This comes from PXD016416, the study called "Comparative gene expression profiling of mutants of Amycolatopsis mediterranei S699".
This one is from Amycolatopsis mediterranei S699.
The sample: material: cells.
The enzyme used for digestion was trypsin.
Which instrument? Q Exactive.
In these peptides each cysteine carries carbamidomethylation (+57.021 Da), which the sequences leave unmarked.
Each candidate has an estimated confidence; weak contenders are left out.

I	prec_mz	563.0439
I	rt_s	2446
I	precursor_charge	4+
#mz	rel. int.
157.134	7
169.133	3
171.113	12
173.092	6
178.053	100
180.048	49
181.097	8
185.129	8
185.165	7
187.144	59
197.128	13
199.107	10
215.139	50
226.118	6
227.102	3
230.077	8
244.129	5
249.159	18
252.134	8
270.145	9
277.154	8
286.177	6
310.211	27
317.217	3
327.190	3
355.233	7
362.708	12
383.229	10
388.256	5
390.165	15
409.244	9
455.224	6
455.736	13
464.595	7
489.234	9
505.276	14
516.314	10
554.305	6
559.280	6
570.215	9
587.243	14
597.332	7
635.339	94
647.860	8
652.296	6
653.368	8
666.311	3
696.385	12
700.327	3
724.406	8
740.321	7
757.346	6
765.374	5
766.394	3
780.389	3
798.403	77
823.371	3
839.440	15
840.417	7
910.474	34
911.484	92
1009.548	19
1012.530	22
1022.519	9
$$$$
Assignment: DKNDNLGTPTALVADAHQAGLK
Match confidence: 99%
Other contenders: none
PTMs: none
Formula: C95H157N29O34
Calculated monoisotopic mass: 2248.1448 Da
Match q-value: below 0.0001
Protein: glycerophosphodiester phosphodiesterase (RAM_46605, A0A9R0UEA7)
Location: 295-316
Taxon: Amycolatopsis mediterranei
Fragment annotation: 317.217 [y3], 388.256 [y4], 516.314 [y5], 653.368 [y6], 327.190 [y6(2+)], 724.406 [y7], 362.708 [y7(2+)], 839.440 [y8], 910.474 [y9], 455.736 [y9(2+)], 1009.548 [y10], 505.276 [y10(2+)], 597.332 [y12(2+)], 647.860 [y13(2+)], 696.385 [y14(2+)], 464.595 [y14(3+)], 244.129 [b2], 587.243 [b5], 700.327 [b6], 757.346 [b7], 226.118 [b2-18], 227.102 [b2-17], 570.215 [b5-17], 740.321 [b7-17], 252.134 [internal PTA-18], 270.145 [internal PTA], 286.177 [internal TAL], 355.233 [internal ALVA], 383.229 [internal PTAL]
Looks chimeric with: LTIYPEYVK [z=2] - 215.139 [b2], 409.244 [y3], 635.339 [y5], 798.403 [y6], 911.484 [y7], 1012.530 [y8]